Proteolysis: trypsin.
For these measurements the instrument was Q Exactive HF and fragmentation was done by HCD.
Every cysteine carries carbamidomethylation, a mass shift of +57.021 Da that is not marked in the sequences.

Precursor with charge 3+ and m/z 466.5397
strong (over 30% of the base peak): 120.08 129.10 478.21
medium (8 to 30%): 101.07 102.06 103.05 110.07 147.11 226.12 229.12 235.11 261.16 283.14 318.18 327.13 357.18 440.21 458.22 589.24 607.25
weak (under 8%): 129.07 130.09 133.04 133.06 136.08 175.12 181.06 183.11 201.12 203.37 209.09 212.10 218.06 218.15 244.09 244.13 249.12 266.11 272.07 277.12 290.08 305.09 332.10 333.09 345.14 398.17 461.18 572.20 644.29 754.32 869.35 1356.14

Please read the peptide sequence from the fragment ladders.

At charge 3+, a precursor m/z of 466.5397 gives a neutral mass of 1396.597 Da.

From a start of water plus a proton (19.018), the y ions read from the C-terminal end:
y1 147.11: +128.09 = K
y2 261.16: +114.05 = N
y3 318.18: +57.02 = G
y4 478.21: +160.03 = C(+57.02)
y5 607.25: +129.04 = E
y6 754.32: +147.07 = F
y7 869.35: +115.03 = D
From: last y ion; to: whole peptide (MH+); difference: 528.25 = a gap (residues unknown)

We read the b series from the N-terminus, starting from a proton (1.007):
b2 229.12: +228.11 = a gap (could be D + L/I, or E + V, or M + P, in either order)
b3 357.18: +128.06 = Q
b4 458.22: +101.04 = T
b ion 644.29: +186.07 = a gap (could be W, or A + D, or E + G, in either order)

Joining the ladders at b 458.22 and y 869.35: 71.04 = A

So far the sequence reads [228.11 Da]QTADFECGNK, with masses in place of the unread parts.

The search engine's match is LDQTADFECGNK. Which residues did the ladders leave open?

The gap of 228.11 is LD, calculated 228.111.
Whole peptide: calculated 1396.593 Da, measured 1396.597.

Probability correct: 99%
Interpreted peaks: 147.11 = y1, 261.16 = y2, 318.18 = y3, 478.21 = y4, 607.25 = y5, 754.32 = y6, 869.35 = y7, 229.12 = b2, 357.18 = b3, 458.22 = b4, 644.29 = b6, 129.10 = y1-H2O, 130.09 = y1-NH3, 244.13 = y2-NH3, 461.18 = y4-NH3, 589.24 = y5-H2O, 440.21 = b4-H2O, 201.12 = a2, 218.06 = int. CG, 244.09 = int. DQ, 249.12 = int. FE-CO, 272.07 = int. EC-H2O, 277.12 = int. FE, 290.08 = int. EC, 327.13 = int. DQT-H2O, 332.10 = int. CGN, 345.14 = int. DQT, 101.07 = imm Q, 102.06 = imm E, 120.08 = imm F, 133.04 = imm C(cam)